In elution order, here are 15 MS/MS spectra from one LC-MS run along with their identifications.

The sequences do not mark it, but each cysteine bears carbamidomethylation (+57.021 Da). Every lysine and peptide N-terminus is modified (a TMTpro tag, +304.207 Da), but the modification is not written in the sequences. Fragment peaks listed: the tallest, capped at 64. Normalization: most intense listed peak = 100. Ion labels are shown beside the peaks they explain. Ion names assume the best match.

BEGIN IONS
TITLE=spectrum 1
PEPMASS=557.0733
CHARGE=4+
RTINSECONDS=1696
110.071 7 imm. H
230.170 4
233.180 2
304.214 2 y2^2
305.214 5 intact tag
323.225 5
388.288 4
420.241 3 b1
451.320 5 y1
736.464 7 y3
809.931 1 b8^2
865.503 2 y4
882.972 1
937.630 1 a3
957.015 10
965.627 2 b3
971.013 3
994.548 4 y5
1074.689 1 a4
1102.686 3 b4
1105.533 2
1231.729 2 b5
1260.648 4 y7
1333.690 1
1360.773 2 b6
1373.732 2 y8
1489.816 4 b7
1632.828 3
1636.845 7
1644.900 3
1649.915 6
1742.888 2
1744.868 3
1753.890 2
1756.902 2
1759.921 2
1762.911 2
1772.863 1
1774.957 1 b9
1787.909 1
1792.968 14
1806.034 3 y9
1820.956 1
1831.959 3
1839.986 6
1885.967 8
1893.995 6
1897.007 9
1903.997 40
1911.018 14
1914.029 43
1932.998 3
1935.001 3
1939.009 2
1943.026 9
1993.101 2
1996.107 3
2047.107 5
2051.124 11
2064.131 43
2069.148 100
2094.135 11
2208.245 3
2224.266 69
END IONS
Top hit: DKLHEEEERK
Match confidence: probable
Next best: none

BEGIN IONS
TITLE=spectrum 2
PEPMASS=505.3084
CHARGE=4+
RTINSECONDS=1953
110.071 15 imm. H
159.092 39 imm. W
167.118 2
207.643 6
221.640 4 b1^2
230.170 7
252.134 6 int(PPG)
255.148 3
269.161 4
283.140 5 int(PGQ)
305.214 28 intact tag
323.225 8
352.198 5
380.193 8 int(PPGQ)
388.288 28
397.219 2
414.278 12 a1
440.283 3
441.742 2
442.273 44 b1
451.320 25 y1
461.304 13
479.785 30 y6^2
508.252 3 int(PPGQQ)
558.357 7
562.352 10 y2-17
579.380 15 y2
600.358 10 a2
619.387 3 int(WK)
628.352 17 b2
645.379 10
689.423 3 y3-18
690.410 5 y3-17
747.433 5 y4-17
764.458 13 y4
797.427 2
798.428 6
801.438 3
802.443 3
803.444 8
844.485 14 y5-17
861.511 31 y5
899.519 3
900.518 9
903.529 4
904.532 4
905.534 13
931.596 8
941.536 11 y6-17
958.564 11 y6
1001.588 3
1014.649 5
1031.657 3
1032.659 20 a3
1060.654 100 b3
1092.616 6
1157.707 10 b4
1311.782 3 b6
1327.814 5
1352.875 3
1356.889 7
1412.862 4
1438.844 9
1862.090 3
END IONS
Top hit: HWKPPGQQK
Match confidence: confident
Next best: none

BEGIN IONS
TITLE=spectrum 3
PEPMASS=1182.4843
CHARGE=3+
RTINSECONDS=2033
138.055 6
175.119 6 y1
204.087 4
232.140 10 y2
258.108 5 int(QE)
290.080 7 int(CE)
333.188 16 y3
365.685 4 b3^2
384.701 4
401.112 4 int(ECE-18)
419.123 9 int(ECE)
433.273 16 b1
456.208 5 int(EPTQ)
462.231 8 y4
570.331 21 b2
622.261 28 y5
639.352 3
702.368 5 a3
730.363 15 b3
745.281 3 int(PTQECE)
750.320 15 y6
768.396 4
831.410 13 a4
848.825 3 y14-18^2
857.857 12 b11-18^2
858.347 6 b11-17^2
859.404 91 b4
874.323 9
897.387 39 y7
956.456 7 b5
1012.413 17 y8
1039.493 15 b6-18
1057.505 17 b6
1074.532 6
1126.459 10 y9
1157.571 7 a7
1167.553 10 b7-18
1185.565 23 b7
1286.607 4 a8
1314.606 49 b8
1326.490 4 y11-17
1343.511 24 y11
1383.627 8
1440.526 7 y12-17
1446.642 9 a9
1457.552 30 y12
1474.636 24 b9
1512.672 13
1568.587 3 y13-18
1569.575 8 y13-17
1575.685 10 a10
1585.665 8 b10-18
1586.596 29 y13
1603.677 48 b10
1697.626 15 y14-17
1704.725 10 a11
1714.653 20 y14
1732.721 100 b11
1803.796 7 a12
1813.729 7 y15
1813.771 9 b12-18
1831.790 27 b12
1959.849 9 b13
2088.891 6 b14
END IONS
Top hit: QHCEPTQECEEVQENCGNDFQCETGR
Match confidence: confident
Next best: none

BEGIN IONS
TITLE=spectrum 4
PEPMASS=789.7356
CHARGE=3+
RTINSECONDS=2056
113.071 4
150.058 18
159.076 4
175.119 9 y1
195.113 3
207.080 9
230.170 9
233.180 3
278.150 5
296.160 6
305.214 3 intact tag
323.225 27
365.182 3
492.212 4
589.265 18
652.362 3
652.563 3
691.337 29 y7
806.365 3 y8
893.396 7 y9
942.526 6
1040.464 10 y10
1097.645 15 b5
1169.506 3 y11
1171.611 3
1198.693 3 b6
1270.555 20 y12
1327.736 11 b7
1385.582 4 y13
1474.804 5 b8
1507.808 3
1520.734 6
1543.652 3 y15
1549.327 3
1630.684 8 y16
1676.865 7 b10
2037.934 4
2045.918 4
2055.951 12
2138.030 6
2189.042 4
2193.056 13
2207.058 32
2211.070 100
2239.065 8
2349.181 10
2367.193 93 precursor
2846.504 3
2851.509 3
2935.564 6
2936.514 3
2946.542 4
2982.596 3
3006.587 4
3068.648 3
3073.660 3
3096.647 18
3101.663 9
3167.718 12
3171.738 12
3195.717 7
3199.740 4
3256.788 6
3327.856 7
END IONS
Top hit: KSSADTEFSDGSTAAER
Match confidence: confident
Next best: none

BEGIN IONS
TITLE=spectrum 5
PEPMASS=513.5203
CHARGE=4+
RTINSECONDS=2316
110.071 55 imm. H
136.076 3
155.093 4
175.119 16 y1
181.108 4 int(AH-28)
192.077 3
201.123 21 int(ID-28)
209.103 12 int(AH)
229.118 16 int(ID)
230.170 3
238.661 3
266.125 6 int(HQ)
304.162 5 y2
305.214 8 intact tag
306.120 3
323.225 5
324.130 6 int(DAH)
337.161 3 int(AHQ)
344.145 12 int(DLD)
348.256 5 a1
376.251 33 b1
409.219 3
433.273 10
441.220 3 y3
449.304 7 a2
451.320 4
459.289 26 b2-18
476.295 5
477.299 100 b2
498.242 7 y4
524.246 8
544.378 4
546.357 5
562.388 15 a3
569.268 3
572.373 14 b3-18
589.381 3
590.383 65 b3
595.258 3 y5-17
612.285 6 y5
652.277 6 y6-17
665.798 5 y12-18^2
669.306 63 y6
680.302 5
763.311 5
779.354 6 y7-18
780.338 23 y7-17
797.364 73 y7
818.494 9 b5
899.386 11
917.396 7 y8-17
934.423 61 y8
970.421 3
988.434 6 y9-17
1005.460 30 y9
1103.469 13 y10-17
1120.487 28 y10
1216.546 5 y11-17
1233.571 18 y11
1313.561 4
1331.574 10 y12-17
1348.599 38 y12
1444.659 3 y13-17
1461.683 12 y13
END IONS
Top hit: ATIIDLDAHQGNGHER
Match confidence: confident
Next best: none

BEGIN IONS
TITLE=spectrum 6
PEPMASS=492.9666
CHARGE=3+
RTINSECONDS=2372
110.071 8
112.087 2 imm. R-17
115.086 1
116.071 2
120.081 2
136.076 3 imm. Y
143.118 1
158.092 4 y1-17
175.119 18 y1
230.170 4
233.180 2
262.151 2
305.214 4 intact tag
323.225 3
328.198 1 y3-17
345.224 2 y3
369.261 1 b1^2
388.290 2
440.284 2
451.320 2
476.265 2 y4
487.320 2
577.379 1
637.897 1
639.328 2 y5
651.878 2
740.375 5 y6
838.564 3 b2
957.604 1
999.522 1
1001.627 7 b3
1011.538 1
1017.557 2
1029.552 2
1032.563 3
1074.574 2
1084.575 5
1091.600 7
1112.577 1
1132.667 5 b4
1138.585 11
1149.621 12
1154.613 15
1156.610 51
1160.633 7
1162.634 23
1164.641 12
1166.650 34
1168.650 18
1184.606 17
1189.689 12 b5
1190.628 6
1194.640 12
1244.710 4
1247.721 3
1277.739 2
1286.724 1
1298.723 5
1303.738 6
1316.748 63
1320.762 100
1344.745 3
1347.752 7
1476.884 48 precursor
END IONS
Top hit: KTYMGLR
Match confidence: probable
Next best: none

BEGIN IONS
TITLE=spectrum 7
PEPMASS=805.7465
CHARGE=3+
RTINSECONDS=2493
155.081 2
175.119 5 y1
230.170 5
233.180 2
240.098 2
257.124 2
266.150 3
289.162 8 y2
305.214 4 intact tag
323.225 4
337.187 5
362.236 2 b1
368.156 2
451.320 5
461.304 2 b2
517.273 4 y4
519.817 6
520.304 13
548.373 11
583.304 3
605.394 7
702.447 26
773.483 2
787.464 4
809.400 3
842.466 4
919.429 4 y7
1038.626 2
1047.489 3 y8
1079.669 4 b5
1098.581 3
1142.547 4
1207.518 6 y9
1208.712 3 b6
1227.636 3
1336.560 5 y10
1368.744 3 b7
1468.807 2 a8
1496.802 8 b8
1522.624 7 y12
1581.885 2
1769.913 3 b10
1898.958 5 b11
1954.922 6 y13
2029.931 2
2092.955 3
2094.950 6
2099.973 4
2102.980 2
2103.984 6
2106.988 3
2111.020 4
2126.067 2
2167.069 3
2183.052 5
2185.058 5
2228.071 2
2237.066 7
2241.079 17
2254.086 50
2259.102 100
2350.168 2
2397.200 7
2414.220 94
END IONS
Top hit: GVKGEECQLCEVENR
Match confidence: confident
Next best: none

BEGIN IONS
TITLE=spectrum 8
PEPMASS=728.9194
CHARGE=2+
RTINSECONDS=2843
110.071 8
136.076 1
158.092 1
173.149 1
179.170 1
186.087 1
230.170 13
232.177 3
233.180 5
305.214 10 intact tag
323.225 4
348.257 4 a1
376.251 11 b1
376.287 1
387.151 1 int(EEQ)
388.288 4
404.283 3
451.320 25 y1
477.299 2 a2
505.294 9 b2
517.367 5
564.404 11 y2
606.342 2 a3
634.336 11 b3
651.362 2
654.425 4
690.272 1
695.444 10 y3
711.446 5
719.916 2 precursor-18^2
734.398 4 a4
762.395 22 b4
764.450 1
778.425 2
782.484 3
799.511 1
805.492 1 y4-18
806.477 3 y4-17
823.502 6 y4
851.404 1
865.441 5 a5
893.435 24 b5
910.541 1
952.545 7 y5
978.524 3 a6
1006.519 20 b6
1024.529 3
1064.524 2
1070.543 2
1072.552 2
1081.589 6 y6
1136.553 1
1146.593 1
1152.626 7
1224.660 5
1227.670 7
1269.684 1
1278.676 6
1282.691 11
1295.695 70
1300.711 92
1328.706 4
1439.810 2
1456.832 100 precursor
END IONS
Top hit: AEEQMLK
Match confidence: confident
Next best: none

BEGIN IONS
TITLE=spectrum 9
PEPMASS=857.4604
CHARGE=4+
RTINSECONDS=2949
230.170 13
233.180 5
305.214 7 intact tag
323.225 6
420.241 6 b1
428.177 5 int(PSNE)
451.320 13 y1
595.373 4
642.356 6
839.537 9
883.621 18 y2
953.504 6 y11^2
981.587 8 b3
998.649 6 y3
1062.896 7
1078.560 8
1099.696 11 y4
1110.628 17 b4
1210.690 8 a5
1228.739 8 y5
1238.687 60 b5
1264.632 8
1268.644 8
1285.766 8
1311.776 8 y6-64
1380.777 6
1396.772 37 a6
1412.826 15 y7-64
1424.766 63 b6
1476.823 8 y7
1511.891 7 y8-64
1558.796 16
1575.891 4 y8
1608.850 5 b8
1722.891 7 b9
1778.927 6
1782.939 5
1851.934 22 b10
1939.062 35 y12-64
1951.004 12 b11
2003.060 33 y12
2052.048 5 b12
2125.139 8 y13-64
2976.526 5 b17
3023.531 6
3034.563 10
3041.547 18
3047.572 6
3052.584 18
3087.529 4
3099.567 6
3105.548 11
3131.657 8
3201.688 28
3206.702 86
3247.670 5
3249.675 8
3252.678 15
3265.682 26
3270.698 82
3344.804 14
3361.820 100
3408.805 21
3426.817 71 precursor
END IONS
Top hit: DKEEQWPSNEVTM[Oxidation]ETDKK
Match confidence: confident
Next best: none

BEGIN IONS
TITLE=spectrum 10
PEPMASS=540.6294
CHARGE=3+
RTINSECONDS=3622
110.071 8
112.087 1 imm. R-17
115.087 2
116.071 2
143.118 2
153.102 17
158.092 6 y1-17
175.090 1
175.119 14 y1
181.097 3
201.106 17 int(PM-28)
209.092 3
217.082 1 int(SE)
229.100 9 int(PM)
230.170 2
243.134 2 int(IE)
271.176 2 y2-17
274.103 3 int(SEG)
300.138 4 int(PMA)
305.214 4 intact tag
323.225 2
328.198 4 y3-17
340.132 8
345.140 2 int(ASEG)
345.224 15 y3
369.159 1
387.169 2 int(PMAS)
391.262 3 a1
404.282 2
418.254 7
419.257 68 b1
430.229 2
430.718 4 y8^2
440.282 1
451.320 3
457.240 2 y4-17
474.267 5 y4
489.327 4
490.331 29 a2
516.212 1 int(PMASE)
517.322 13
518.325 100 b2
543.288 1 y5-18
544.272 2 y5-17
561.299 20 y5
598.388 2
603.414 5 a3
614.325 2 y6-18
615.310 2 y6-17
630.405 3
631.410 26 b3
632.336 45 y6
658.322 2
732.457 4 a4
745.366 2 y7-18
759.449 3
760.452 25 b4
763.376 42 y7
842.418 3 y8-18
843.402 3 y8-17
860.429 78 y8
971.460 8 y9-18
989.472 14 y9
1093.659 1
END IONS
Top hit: NVIEPMASEGLR
Match confidence: confident
Next best: none

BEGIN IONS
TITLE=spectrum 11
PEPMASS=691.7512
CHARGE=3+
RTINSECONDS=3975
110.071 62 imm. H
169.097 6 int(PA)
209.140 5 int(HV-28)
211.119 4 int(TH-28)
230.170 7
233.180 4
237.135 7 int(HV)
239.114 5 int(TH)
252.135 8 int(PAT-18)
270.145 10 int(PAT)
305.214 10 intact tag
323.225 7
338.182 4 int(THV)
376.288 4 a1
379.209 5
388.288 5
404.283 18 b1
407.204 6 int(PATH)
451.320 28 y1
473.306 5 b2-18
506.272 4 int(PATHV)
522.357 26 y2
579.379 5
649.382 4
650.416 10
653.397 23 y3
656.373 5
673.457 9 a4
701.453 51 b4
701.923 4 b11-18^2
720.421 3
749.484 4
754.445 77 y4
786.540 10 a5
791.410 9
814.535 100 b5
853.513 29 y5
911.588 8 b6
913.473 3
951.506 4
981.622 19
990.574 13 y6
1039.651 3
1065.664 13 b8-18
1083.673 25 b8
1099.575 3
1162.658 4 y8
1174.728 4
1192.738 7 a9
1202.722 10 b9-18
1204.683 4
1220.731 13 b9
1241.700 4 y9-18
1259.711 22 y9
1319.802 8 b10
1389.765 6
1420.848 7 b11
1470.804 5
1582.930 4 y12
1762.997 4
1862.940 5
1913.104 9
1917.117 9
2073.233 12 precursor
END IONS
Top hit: VSPLLPATHVTMAK
Match confidence: confident
Next best: none

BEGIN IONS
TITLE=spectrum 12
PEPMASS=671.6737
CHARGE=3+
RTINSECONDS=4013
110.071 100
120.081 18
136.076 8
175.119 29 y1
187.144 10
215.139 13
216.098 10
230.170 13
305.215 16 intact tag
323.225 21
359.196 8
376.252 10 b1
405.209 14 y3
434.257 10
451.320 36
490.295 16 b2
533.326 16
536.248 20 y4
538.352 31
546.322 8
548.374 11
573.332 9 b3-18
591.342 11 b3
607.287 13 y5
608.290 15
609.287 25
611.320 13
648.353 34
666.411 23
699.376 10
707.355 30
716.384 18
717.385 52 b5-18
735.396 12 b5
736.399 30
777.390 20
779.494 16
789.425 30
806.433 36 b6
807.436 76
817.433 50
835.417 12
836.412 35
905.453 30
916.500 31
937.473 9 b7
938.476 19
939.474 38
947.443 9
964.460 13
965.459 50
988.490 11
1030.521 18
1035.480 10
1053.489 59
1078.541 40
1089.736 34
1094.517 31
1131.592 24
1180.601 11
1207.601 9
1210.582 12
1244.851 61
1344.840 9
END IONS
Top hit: ANTGSAMLEQVAMTER
Match confidence: confident
Next best: none
Apparently also in the isolation window: EVDEQM[Oxidation]LAIQSK (3+, m/z 672.37): y1 451.320, b2 533.326, y2 538.352, b3 648.353, y3 666.411, b4 777.390, y4 779.494, b5 905.453

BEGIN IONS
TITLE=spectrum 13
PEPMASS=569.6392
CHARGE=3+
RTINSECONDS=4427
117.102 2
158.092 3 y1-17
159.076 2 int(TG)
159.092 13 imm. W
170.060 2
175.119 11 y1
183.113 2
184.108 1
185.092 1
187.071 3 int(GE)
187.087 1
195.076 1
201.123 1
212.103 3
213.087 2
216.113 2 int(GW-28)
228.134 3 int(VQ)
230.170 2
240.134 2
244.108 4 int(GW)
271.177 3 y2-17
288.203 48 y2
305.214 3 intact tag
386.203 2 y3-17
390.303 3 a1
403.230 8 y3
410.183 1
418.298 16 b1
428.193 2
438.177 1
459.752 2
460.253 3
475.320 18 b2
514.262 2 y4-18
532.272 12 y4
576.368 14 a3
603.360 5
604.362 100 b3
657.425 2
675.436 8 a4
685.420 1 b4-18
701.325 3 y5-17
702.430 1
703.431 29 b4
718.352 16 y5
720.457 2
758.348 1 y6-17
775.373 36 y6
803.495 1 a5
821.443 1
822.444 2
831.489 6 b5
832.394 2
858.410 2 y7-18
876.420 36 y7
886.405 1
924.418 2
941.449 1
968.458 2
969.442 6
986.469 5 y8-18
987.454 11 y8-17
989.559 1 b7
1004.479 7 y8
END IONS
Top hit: LGEVQTGWEDLR
Match confidence: confident
Next best: none

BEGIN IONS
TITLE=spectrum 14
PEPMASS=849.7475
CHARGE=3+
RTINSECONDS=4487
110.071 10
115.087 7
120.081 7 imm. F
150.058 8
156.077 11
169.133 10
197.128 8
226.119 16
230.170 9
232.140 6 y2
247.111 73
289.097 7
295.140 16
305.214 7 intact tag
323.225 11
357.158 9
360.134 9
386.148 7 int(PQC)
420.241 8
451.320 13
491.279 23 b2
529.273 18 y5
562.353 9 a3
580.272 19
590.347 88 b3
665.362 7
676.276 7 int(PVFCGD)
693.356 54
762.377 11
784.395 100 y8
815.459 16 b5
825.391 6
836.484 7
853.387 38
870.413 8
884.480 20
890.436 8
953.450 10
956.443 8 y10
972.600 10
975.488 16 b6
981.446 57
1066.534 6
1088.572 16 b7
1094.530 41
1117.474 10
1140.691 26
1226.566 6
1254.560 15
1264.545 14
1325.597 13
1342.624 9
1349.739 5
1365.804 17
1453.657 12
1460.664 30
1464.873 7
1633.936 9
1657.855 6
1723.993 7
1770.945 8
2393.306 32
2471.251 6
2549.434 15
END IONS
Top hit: GEVPQCLPVFCGDPGTPAEGR
Match confidence: probable
Next best: none

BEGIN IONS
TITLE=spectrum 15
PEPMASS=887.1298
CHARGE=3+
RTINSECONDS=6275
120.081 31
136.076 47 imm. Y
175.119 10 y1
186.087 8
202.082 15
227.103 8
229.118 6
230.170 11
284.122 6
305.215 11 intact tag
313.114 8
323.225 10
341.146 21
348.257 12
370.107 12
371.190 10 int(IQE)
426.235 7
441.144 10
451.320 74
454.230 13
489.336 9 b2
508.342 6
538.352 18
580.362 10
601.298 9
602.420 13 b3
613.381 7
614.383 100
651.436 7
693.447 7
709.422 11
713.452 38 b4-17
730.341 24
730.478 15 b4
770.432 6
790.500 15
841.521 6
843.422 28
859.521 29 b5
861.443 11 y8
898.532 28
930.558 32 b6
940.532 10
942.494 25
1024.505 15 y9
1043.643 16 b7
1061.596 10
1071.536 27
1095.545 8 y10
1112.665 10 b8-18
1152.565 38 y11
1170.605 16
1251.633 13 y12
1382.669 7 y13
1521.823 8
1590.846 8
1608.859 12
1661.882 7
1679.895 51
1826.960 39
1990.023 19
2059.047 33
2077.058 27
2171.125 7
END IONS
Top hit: LAIQEALSM[Oxidation]MVGAYSTLEGAQR
Match confidence: probable
Next best: LAIQEALSMM[Oxidation]VGAYSTLEGAQR (unlikely)

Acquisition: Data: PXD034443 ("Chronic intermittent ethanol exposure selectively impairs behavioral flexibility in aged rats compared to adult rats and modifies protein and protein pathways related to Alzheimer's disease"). Species: Rattus norvegicus. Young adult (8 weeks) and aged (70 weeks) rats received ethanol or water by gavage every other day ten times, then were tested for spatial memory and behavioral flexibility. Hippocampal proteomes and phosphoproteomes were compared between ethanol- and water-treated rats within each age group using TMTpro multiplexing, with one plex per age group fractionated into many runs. Sample conditions: material: hippocampus; time: young adult (8 weeks old at start); tmt mix: ethanol gavage and water gavage rats; fraction: 20. Proteolysis: trypsin. Data were collected on Q Exactive HF.